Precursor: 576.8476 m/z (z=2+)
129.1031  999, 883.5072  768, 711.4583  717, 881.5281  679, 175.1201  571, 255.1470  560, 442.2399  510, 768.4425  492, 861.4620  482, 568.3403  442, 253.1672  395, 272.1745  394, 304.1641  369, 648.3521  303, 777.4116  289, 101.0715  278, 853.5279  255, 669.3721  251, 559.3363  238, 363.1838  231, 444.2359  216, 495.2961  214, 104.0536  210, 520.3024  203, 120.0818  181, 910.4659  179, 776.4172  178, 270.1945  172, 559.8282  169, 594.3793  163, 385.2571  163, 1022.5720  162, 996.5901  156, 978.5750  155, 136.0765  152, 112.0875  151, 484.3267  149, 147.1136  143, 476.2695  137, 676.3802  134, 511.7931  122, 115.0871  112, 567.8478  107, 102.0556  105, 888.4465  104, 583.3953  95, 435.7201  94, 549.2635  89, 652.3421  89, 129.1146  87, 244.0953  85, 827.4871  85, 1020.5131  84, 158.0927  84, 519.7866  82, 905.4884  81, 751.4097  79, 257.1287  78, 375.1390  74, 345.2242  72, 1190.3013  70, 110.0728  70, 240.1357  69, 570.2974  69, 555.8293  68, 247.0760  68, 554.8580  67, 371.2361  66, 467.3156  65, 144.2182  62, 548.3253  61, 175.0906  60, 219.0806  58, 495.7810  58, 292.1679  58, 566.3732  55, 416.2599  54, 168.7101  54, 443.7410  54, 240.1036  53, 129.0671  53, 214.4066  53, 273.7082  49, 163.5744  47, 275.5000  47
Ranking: {"IRGDQVVIPR": "99%"}
PTMs: none; Formula: C50H89N17O14; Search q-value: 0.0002; Neutral mass: 1151.681 Da; Residues whose order the peaks leave open: G3-D4
Peak assignments: {"101.0715": "imm(Q)", "112.0875": "imm(R-NH3)", "129.1146": "imm(R)", "158.0927": "y1-NH3", "175.1201": "y1", "244.0953": "internal DQ", "253.1672": "b2-NH3", "255.1470": "y2-NH3", "270.1945": "b2", "272.1745": "y2", "385.2571": "y3", "442.2399": "b4", "484.3267": "y4", "511.7931": "y9-NH3²⁺", "520.3024": "y9²⁺", "566.3732": "y5-NH3", "567.8478": "prec-H2O²⁺", "568.3403": "prec-NH3²⁺", "570.2974": "b5", "583.3953": "y5", "652.3421": "b6-NH3", "669.3721": "b6", "711.4583": "y6", "751.4097": "b7-NH3", "768.4425": "b7", "853.5279": "a8", "881.5281": "b8", "883.5072": "y8", "978.5750": "b9", "1022.5720": "y9-NH3"}
Likely co-fragmented peptide: MDQQATIGMR (2+, m/z 575.78): b2 247.0760, y3 363.1838, y4 476.2695, y6 648.3521, y7 776.4172

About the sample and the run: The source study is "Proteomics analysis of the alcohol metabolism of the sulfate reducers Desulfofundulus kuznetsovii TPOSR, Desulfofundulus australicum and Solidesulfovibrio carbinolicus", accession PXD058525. Protein digestion was performed with trypsin. Note that the data were acquired on Orbitrap Exploris 480 with HCD fragmentation.